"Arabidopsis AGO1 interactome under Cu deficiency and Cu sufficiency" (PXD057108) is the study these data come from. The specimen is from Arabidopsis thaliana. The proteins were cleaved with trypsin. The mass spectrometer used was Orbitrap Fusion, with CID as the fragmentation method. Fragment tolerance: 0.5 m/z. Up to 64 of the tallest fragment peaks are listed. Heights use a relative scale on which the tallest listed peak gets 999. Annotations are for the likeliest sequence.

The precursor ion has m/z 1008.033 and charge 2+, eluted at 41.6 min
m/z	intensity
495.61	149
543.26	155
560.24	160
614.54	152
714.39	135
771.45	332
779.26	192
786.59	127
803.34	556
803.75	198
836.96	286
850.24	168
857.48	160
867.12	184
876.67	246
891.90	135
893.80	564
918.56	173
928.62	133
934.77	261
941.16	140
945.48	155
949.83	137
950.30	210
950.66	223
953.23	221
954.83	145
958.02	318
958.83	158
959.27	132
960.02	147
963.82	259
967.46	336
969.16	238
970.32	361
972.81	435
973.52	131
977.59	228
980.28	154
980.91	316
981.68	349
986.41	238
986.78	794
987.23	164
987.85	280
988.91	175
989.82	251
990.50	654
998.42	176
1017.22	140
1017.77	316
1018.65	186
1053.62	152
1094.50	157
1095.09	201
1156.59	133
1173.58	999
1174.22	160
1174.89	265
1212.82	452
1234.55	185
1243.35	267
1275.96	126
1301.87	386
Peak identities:
803.34,y7
918.56,y8 +D
1017.77,y9 +V
1173.58,y11 +GV
1301.87,y12 +K
893.80,y16(2+)
714.39,b6
1212.82,b11
786.59,y7-17
1018.65,y9 iso1
Assignment: TQLDQQKGVVDNLVSNTR [0.90]
Formula: C83H143N27O31 | Theoretical neutral mass: 2014.0443 Da | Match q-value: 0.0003 | Residues the ladder does not order: T1-Q2, L3-Q6, G8-V9, N12-R18